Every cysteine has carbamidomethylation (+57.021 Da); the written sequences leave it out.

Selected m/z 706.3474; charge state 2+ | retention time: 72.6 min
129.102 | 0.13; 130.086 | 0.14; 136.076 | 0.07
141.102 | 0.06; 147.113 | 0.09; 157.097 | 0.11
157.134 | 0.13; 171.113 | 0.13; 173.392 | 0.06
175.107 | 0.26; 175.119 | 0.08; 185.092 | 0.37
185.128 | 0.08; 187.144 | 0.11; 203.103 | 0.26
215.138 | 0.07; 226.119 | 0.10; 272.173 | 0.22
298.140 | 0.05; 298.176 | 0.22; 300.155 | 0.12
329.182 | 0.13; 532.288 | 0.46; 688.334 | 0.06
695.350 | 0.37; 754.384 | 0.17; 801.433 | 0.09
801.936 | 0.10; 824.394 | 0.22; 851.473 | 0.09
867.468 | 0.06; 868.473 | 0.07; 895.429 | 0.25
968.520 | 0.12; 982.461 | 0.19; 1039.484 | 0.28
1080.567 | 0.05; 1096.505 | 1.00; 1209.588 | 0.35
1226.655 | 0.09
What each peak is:
175.119  y1 +R
272.173  y2 +P
532.288  y4 +PY
695.350  y5 +Y
824.394  y6 +E
895.429  y7 +A
982.461  y8 +S
1039.484  y9 +G
1096.505  y10 +G
1209.588  y11 +L
203.103  b2 +TT
185.092  b2-H2O
298.176  b3-H2O
175.107  a2
171.113  int. LG
187.144  int. TL-CO
215.138  int. TL
329.182  int. TLGG
136.076  imm(Y)
Putative peptide: TTLGGSAEYPYPR
Confidence: high, 99%
Formula: C63H94N16O21
Calculated monoisotopic mass: 1410.6779 Da
Precursor mass error: +1.6 ppm
Explained intensity: 72%
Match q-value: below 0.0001
Precursor neutral mass: 1410.680 Da

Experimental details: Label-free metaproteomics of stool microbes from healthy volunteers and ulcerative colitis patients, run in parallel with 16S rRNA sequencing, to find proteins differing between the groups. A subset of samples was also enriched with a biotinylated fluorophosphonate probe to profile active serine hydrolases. Sample details: organism: human gut microbiota; material: fecal microbes (stool). The digest was prepared with trypsin. The instrument was Orbitrap Fusion, and the fragmentation method was HCD.